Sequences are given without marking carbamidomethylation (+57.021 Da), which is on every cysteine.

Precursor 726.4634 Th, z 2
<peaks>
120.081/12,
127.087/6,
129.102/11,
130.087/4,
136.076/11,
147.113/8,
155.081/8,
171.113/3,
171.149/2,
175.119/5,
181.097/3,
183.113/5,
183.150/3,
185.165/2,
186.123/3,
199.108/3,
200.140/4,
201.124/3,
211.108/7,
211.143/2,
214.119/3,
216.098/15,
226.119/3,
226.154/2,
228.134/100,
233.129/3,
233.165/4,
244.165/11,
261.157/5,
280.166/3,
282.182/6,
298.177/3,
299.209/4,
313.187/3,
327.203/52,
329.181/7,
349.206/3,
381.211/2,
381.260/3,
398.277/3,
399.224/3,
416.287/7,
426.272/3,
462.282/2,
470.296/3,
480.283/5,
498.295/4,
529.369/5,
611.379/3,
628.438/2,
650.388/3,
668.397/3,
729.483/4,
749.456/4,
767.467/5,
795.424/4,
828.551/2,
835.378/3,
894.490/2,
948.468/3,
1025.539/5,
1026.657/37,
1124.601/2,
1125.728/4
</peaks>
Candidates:
* LNVVPTVTVLGVIK, probability 0.99
Mods: none
Theoretical neutral mass: 1450.9123 Da
Matched intensity: 65%
Bond coverage: 9 of 13
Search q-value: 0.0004
Precursor neutral mass: 1450.912 Da
Order not shown by the fragments: L1-N2, P5-T6, G11-I13
Fragment assignments: 129.10 [y1-H2O] | 130.09 [y1-NH3] | 147.11 [y1] | 171.11 [int(LG)] | 181.10 [int(PT-H2O)] | 183.11 [int(TV-H2O)] | 186.12 [int(NV-CO)] | 199.11 [int(PT)] | 200.14 [a2] | 201.12 [int(TV)] | 211.11 [b2-NH3] | 214.12 [int(NV)] | 228.13 [b2] | 280.17 [int(VPT-H2O)] | 298.18 [int(VPT)] | 299.21 [a3] | 313.19 [int(NVV)] | 327.20 [b3] | 398.28 [y4-H2O] | 399.22 [int(PTVT)] | 416.29 [y4] | 426.27 [b4] | 498.30 [int(PTVTV)] | 529.37 [y5] | 611.38 [int(PTVTVL)] | 628.44 [y6] | 729.48 [y7] | 828.55 [y8] | 1026.66 [y10] | 1125.73 [y11]
Looks chimeric with: TNLVMVFGEITTK, charge 2, m/z 726.89; its peaks: 216.10 [b2] | 329.18 [b3] | 349.21 [y3] | 795.42 [y7] | 894.49 [y8] | 1025.54 [y9] | 1124.60 [y10]

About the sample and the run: Digestion of the proteins employed trypsin. Instrument = Q Exactive.